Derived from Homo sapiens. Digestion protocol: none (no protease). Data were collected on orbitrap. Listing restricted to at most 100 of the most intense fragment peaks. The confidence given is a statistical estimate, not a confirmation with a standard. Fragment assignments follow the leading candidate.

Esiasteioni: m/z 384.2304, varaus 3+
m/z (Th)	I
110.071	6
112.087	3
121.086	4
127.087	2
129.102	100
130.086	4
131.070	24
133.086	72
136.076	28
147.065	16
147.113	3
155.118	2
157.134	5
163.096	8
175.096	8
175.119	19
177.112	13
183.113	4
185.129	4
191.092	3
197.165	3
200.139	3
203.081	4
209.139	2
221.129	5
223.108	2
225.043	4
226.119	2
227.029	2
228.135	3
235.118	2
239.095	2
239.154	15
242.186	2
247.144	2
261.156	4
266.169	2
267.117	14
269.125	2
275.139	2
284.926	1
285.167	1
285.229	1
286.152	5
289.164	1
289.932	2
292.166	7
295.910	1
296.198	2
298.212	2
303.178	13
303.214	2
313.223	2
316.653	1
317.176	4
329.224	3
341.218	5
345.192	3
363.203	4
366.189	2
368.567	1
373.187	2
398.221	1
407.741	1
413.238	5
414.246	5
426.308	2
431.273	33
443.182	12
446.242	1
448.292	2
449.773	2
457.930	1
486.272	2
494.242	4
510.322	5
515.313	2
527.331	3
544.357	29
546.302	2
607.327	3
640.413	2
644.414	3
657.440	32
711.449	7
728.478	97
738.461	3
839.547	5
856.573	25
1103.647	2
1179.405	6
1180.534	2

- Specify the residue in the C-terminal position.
  Arginine, R.

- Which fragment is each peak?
  112.09 immonium R-NH3 | 136.08 immonium Y | 157.13 AL-CO internal | 175.12 y_1 | 185.13 AL internal | 200.14 KA internal | 242.19 LK internal | 267.12 a_2 | 285.17 y_2-H2O | 286.15 y_2-NH3 | 292.17 YK internal | 298.21 ALL internal | 303.18 y_2 | 313.22 KAL internal | 329.22 y_5++ | 363.20 YKA internal | 414.25 y_3-NH3 | 426.31 KALL internal | 431.27 y_3 | 494.24 b_4 | 510.32 y_8++ | 527.33 y_4-NH3 | 544.36 y_4 | 607.33 b_5 | 640.41 y_5-NH3 | 657.44 y_5 | 711.45 y_6-NH3 | 728.48 y_6 | 839.55 y_7-NH3 | 856.57 y_7

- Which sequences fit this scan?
  MYKALLKQR
Certainty: secure, 99%

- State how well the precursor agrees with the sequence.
  Calc. m/z 384.2304, error +0.1 ppm.

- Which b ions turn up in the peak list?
  b4 and b5.

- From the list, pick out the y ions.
  y1, y2, y3, y4, y5, y6, y7 and y8.